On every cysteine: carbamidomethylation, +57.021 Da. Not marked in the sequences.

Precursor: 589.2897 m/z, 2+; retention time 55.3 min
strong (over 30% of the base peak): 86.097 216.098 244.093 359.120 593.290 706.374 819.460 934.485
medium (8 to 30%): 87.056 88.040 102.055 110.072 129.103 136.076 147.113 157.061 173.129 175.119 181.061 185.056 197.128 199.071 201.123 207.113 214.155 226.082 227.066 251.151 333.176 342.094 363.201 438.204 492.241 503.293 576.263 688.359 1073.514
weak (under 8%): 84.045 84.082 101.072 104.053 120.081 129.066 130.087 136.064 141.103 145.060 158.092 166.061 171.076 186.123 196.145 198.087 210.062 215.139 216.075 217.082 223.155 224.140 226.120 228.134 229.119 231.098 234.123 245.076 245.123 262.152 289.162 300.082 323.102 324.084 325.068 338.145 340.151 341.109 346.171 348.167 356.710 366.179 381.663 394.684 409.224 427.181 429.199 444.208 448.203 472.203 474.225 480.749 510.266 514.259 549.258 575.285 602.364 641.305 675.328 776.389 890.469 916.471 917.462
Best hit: NEDILTETSR
Assignment confidence: high
Not ruled out: none in contention
Precursor mass error: +2.2 ppm | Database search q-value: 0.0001 | Protein's organism: Caenorhabditis elegans
Explained peaks: {"175.119": "y1", "262.152": "y2", "363.201": "y3", "492.241": "y4", "593.290": "y5", "706.374": "y6", "819.460": "y7", "934.485": "y8", "244.093": "b2", "359.120": "b3", "472.203": "b4", "158.092": "y1-NH3", "245.123": "y2-NH3", "346.171": "y3-NH3", "575.285": "y5-H2O", "576.263": "y5-NH3", "688.359": "y6-H2O", "916.471": "y8-H2O", "917.462": "y8-NH3", "226.082": "b2-H2O", "227.066": "b2-NH3", "341.109": "b3-H2O", "342.094": "b3-NH3", "87.056": "a1", "216.098": "a2", "444.208": "a4", "197.128": "int LT-H2O", "201.123": "int DI-CO", "215.139": "int LT", "217.082": "int ED-CO", "229.119": "int DI", "231.098": "int TE", "245.076": "int ED", "84.045": "imm(E-H2O)", "86.097": "imm(L/I)", "88.040": "imm(D)", "102.055": "imm(E)"}
Likely co-fragmented peptide: LHDLHGDSITVGADGEK [z=3] - y1 147.113, b2 251.151, y3 333.176, b3 366.179, y4 448.203, y7 675.328

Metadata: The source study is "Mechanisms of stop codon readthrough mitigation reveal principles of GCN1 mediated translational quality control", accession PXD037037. Species in the dataset: Caenorhabditis elegans and Homo sapiens. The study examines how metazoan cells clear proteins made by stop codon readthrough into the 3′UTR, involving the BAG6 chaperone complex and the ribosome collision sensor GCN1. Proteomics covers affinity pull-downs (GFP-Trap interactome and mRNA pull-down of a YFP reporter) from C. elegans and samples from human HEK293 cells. Proteolytic enzyme: trypsin. Peptides were fragmented with HCD and the spectra were recorded on Q Exactive HF.